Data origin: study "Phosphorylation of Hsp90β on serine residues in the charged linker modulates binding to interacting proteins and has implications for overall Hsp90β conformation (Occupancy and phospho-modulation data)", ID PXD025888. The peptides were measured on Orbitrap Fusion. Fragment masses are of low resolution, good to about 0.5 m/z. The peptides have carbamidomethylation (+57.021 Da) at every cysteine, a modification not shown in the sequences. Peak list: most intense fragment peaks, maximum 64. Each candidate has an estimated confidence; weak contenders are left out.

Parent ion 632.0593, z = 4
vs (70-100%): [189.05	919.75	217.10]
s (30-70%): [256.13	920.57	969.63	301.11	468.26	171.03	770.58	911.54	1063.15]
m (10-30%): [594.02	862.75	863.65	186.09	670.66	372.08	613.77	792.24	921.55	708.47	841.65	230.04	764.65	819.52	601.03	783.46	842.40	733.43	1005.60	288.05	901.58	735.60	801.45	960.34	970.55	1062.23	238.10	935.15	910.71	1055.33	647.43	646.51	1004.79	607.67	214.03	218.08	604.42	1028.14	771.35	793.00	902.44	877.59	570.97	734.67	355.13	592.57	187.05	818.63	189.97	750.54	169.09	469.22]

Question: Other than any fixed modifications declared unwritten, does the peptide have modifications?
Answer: Yep: a heavy SILAC label on K12, a heavy SILAC label on K15, a heavy SILAC label on K19 and a heavy SILAC label on K23.

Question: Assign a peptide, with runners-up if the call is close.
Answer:
* SEANDAVNSSTK[+8.0142]EEK[+8.0142]GEEK[+8.0142]PDTK[+8.0142]: 99%

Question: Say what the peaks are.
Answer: [(189.05, "a2"), (217.10, "b2"), (238.10, "y2-H2O"), (256.13, "y2"), (288.05, "b3"), (468.26, "y4"), (469.22, "y4 iso1"), (604.42, "y5"), (733.43, "y6"), (770.58, "y21+++"), (801.45, "b8"), (819.52, "y14++"), (919.75, "y16++ or y8"), (969.63, "y17++")]

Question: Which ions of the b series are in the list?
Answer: b2, b3 and b8.

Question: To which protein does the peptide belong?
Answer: Protein CASC3 (CASC3, O15234), residues 117 to 139.

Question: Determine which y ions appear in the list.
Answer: y2, y4, y5, y6, y14, y17 and y21.

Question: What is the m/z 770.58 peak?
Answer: Ion y21+++ is the peak at m/z 770.58: the last 21 residues (ANDAVNSSTKEEKGEEKPDTK), charge 3+.